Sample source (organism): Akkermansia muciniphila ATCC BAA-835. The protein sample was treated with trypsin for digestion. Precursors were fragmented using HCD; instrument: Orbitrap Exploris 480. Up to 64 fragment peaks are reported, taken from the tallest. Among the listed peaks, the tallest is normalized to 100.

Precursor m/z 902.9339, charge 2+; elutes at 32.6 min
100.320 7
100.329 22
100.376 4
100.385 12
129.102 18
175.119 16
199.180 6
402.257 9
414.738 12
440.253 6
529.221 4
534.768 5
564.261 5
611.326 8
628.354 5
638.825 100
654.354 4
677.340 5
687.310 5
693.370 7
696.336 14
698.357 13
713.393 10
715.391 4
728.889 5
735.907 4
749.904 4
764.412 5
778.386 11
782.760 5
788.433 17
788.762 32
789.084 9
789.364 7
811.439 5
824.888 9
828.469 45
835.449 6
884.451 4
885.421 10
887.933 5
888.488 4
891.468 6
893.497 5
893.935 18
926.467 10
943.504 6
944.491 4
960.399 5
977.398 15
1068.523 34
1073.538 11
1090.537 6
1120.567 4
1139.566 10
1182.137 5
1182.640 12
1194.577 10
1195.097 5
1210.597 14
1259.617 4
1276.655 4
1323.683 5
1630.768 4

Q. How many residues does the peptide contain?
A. The peptide is 16 residues long.

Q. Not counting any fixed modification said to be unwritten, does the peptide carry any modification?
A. None.

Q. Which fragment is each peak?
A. 175.12 -> y1; 402.26 -> y3; 628.35 -> y5; 715.39 -> y6; 828.47 -> y7; 943.50 -> y8; 1276.66 -> y10; 638.83 -> y10++; 696.34 -> y11++; 789.36 -> y13++; 824.89 -> y14++; 529.22 -> b6; 977.40 -> b9; 1630.77 -> b15; 611.33 -> y5-NH3; 698.36 -> y6-NH3; 811.44 -> y7-NH3; 926.47 -> y8-NH3; 1073.54 -> y9-NH3; 1259.62 -> y10-NH3; 129.10 -> a2; 893.94 -> prec-H2O++

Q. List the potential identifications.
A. GVAGEDWFDISPEARR
Match confidence: very strong, 99%
Probable second peptide in the scan: AGRTDVLKVMNEAIAAPAQMSPNAPR/3 at m/z 903.47, with 713.39 -> b7; 1068.52 -> y10; 1139.57 -> y11; 1210.60 -> y12; 1323.68 -> y13